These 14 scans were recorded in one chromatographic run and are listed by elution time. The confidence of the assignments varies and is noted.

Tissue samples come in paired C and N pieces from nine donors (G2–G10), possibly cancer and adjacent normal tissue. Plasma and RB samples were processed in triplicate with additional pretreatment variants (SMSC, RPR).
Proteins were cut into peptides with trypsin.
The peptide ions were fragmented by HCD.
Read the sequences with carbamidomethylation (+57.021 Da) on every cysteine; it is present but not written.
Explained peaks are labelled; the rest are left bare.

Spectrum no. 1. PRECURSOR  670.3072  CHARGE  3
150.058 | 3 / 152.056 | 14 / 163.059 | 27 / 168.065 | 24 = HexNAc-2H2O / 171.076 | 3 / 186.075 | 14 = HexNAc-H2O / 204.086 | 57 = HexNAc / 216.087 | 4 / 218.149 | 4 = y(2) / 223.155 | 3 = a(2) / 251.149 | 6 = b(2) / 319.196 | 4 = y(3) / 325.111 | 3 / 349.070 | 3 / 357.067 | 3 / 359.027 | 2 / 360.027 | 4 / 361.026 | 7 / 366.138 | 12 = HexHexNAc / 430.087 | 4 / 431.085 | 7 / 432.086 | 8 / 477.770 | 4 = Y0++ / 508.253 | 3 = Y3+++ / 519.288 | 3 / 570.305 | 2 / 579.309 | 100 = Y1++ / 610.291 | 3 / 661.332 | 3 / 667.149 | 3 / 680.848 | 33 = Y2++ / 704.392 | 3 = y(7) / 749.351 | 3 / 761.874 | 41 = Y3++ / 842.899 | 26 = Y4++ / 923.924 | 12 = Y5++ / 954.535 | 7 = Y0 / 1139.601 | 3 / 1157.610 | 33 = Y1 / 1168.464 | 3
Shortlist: {"HLN(+1054.37)GTITAK": 0.90}

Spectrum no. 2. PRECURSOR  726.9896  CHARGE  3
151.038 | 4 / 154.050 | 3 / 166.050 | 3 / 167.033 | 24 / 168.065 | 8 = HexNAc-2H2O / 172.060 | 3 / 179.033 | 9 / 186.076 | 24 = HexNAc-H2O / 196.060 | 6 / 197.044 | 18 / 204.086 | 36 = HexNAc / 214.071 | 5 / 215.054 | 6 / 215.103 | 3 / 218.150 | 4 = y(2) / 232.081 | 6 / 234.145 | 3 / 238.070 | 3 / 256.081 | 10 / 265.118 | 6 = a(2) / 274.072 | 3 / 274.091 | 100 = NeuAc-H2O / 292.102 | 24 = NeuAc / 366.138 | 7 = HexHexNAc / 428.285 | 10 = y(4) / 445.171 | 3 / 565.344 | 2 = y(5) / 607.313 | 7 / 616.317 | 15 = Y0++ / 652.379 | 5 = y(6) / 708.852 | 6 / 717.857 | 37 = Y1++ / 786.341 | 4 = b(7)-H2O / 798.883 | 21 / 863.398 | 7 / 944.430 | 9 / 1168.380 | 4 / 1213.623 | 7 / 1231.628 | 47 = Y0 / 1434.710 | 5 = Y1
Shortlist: {"EYSTVSHPIAK with O-linked sugar of composition HexNAc1Hex1NeuAc2 (+947.323 Da) (unlocalised)": 0.90}

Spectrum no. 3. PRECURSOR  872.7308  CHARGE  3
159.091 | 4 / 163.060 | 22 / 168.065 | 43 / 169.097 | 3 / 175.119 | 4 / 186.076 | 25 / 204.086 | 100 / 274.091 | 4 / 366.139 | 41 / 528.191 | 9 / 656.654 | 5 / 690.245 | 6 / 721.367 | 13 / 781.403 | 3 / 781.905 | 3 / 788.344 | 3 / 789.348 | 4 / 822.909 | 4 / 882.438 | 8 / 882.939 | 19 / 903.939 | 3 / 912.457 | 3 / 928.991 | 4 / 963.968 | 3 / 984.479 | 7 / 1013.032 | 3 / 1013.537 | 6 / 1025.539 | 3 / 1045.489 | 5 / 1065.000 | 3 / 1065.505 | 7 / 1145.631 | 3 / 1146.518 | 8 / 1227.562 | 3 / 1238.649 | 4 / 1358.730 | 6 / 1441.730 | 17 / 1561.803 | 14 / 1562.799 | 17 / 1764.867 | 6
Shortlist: not identified

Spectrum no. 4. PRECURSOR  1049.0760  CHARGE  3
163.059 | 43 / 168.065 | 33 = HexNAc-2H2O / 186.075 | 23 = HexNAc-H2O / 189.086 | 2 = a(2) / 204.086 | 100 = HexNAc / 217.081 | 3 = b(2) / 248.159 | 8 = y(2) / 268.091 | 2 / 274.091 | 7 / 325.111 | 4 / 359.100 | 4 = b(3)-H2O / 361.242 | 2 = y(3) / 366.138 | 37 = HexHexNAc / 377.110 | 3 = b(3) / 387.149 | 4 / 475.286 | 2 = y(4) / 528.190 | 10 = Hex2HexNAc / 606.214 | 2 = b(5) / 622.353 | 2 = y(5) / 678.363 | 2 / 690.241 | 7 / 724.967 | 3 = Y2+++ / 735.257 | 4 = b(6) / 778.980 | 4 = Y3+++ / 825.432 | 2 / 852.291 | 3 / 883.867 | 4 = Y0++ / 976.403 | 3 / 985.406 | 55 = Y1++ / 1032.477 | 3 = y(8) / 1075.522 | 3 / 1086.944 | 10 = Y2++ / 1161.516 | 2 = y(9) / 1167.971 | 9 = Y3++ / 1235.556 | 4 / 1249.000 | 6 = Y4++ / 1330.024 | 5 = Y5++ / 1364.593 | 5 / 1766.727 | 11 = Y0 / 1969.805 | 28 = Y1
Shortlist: {"DTCTQECSYFNITK carrying about 1378 Da of N-glycan of unsettled composition": 0.90}

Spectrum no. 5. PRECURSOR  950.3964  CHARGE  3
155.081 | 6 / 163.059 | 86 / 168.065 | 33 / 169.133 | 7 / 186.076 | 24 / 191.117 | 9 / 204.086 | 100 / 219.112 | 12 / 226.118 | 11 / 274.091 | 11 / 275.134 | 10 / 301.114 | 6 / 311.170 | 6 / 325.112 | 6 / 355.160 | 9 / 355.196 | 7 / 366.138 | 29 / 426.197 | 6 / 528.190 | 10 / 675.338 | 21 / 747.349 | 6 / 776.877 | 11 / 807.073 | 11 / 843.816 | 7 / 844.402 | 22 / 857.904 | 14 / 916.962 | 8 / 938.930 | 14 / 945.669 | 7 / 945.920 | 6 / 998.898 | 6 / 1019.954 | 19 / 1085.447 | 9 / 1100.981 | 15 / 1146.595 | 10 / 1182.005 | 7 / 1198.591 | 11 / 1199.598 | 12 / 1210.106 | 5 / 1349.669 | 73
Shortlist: no peptide assigned

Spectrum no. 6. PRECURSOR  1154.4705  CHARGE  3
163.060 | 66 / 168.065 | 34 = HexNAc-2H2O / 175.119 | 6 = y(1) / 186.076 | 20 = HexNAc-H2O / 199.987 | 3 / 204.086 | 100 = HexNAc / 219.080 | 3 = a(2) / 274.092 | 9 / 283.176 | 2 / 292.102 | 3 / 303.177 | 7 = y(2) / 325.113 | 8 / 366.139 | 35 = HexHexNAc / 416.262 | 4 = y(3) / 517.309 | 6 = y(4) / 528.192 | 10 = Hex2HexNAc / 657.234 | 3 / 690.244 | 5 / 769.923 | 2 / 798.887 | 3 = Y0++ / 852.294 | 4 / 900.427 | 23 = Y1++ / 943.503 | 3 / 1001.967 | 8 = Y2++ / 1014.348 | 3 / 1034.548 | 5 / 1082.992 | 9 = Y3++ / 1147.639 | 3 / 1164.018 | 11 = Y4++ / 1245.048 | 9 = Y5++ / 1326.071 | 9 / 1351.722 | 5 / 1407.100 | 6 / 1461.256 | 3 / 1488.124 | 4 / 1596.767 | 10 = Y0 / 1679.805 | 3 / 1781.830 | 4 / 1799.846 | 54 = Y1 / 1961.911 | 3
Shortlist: {"DMSDGFISNLTIQR, glycosylated (about 1865 Da of glycan, composition uncertain)": 0.90}

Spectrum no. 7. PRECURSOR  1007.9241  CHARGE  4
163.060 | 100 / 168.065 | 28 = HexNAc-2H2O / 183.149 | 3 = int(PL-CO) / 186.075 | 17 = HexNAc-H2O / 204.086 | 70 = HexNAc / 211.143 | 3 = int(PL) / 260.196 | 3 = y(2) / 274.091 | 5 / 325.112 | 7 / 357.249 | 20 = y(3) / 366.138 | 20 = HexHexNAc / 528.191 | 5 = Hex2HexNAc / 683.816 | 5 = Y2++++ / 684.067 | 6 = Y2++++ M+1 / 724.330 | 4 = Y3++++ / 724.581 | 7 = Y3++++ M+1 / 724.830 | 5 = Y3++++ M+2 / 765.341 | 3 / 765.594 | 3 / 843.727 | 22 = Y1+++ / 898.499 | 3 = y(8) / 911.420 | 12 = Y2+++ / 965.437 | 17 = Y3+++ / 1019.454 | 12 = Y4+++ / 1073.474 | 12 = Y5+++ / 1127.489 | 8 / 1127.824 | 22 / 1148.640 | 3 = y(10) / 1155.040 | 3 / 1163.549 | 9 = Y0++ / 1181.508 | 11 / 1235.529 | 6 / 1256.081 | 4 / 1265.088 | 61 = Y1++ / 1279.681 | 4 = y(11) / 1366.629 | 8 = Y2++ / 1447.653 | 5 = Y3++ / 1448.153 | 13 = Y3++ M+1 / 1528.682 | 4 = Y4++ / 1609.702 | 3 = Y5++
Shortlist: {"YGNMTEDHVMHLLQNADPLK with an N-glycan of about 1703 Da, composition not settled": 0.90}

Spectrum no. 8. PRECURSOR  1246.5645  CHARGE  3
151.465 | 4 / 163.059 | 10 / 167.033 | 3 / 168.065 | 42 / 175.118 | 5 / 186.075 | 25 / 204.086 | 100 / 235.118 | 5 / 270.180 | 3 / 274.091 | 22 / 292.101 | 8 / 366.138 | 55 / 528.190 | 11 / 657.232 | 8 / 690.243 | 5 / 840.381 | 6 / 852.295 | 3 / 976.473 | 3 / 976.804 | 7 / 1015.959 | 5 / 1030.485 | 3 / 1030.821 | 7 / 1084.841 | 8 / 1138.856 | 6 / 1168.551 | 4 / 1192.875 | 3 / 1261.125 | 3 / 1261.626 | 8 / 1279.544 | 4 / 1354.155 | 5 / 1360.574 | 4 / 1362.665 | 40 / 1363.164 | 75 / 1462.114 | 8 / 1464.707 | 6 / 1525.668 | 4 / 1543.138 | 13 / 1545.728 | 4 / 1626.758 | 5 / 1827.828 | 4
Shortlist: no confident match

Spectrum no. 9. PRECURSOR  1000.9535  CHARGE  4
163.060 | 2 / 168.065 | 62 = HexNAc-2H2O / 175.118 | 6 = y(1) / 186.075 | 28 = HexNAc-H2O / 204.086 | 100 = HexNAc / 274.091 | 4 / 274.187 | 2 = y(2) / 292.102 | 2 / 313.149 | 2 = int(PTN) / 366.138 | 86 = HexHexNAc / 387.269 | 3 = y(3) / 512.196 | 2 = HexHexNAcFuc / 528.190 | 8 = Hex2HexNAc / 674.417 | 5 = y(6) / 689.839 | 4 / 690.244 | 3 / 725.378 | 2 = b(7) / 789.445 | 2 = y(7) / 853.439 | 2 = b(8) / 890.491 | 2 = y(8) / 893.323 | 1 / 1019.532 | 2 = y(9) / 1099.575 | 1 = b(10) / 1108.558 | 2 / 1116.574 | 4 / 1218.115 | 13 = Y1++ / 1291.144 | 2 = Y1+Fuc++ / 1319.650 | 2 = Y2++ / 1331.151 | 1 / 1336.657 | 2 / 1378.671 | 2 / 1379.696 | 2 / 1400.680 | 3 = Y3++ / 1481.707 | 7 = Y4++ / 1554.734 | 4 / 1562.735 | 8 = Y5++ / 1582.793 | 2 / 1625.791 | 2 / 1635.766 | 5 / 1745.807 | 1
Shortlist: {"LDAPTNLQFVNETDSTVLVR plus an N-glycan near 1769 Da; its composition is open": 0.90}

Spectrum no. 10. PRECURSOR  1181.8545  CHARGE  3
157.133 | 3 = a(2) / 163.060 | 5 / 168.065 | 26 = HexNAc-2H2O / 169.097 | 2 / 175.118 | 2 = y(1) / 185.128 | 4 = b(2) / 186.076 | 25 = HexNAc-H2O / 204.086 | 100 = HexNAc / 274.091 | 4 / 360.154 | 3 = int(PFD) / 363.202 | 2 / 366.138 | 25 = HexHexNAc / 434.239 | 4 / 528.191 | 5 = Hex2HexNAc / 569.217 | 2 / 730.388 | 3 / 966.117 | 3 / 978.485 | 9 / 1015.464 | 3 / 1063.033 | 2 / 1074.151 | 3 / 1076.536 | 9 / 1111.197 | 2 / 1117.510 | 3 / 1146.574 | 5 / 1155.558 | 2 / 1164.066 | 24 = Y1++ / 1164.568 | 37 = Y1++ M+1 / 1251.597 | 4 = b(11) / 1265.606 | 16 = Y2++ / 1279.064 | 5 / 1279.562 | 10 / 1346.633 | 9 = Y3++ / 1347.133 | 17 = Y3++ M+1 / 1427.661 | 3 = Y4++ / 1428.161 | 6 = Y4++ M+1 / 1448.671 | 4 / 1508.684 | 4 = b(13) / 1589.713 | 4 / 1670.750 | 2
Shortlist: {"ALLPFDNLHDDPCLLTNR plus an N-glycan near 1419 Da; its composition is open": 0.90}

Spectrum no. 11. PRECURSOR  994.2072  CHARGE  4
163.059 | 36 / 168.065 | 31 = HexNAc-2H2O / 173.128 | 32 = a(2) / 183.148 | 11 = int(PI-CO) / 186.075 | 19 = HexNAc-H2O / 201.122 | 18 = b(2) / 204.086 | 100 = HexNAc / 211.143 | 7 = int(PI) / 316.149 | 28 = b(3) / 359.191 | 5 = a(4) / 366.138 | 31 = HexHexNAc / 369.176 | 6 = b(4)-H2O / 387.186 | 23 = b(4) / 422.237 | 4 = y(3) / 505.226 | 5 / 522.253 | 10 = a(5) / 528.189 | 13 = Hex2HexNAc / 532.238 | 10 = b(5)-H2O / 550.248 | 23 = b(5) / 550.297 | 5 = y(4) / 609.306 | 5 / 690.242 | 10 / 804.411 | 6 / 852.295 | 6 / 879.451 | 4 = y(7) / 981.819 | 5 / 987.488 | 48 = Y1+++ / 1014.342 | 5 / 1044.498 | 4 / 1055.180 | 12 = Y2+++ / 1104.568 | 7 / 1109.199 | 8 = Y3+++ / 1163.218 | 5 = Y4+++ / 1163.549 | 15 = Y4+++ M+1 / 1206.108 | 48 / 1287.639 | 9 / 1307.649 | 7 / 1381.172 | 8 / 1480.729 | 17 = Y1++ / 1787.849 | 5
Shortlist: {"SLDAYPILNQAQALEN(+1216.42)HTEVQFQK": 0.90}

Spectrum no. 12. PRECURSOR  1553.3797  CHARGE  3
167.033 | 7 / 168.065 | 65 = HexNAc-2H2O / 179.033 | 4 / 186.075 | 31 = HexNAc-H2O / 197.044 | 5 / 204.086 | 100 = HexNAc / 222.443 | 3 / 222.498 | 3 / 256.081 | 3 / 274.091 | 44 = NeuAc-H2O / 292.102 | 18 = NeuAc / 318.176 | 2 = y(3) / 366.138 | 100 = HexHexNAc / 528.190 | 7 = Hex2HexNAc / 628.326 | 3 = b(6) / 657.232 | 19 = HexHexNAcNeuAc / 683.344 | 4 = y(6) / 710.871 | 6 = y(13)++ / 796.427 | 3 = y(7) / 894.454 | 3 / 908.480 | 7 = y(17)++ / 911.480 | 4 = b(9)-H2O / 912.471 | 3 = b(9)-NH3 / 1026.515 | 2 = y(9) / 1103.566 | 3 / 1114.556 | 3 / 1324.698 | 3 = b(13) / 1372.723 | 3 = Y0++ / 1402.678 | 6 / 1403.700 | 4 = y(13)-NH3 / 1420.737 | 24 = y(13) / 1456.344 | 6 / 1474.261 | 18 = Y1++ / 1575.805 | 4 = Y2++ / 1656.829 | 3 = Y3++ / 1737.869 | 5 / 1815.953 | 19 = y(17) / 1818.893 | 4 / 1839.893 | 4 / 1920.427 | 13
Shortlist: {"IADTN(+1913.68)ITSIPQGLPPSLTELHLDGNK": 0.90}

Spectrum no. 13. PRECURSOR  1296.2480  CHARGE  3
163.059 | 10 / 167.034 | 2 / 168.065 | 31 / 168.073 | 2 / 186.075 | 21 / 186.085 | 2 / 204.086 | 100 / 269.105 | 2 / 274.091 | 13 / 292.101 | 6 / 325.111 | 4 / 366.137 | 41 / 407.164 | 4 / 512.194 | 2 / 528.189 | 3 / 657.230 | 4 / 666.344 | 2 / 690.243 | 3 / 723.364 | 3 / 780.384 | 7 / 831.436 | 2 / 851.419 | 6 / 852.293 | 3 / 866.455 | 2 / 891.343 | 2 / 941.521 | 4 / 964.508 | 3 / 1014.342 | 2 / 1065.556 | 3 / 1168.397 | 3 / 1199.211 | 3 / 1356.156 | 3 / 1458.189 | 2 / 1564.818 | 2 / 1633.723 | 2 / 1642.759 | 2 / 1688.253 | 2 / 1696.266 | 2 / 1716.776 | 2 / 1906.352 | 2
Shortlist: not identified

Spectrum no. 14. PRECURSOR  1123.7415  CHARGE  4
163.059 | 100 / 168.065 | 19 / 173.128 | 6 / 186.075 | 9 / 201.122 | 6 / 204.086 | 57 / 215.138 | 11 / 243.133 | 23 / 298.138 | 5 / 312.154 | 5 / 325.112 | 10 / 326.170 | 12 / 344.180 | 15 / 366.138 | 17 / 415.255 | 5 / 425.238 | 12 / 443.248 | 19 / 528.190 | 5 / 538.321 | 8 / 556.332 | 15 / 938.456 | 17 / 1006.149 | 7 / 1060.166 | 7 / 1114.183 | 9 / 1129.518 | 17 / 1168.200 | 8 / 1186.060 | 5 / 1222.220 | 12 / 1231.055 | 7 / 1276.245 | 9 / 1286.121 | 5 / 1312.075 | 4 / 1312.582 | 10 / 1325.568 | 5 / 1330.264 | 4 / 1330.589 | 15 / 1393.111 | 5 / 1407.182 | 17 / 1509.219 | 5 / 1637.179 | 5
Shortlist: unassigned